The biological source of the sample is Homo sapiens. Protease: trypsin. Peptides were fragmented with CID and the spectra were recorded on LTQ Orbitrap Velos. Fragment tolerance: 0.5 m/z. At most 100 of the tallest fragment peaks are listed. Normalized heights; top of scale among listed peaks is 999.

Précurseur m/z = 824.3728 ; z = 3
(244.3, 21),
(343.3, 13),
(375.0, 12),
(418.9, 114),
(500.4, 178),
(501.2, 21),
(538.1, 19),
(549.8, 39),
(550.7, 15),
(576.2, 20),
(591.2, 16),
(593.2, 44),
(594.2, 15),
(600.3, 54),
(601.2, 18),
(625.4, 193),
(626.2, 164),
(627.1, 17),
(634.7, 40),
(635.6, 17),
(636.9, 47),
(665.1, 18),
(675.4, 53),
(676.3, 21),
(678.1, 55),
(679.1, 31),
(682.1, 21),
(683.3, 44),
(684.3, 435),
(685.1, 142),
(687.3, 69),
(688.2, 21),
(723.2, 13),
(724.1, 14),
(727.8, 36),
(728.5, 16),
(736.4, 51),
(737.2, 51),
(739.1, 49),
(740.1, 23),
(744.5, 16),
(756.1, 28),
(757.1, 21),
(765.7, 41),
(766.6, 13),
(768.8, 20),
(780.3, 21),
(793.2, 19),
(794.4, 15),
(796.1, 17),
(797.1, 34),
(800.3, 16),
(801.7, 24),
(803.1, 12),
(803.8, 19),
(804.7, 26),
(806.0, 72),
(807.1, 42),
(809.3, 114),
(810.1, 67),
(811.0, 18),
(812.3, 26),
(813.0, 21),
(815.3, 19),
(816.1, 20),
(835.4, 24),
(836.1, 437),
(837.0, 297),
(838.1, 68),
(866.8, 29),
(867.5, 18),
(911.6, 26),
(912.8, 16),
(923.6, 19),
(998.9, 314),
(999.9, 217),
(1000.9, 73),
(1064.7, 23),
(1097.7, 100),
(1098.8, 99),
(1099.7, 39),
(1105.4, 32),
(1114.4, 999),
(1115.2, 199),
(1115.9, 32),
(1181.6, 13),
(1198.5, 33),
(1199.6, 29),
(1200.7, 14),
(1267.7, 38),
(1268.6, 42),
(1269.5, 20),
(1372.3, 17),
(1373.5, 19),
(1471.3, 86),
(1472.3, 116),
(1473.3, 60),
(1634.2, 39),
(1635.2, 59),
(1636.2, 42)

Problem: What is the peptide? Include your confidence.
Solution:
* VFC(pam)NM(ox)ETGETC(pam)VYPNPANVPK [secure, 99%]

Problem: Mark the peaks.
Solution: 1114.4 b19 2+, 836.1 y8, 998.9 b17-H2O 2+, 837.0 y8 13C, 625.4 y6, 500.4 y9 2+, 1472.3 b12, 418.9 y8 2+, 809.3 b13-H2O 2+, 1473.3 b12 13C, 600.3 b10 2+, 636.9 y11 2+, 727.8 b12-H2O 2+, 244.3 y2, 682.1 b5, 780.3 y14 2+

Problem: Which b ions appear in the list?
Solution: b5, b10, b12 and b19.

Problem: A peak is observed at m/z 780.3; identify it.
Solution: m/z 780.3 represents y14 2+, namely the last 14 residues (GETCVYPNPANVPK), charge 2+.

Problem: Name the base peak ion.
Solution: The ion at m/z 1114.4 is b19 2+, corresponding to the first 19 residues (VFCNMETGETCVYPNPANV), charge 2+.

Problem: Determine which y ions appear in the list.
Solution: y2, y6, y8, y9, y11 and y14.